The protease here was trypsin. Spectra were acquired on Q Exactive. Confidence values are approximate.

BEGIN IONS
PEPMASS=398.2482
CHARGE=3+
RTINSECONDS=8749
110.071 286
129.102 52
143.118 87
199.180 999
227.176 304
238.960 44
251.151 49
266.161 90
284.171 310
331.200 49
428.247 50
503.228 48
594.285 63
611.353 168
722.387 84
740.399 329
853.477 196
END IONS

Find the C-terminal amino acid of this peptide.
Lysine, i.e. K.

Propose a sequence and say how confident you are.
  LLLLEDVLHK	99%

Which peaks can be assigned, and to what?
{"y2+": 284.171, "y5+": 611.353, "y6+": 740.399, "y7+": 853.477, "b2+": 227.176, "y1-H2O+": 129.102, "y2-H2O+": 266.161, "y6-H2O+": 722.387, "a2+": 199.180, "LH internal": 251.151, "imm H": 110.071}

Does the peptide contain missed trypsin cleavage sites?
None.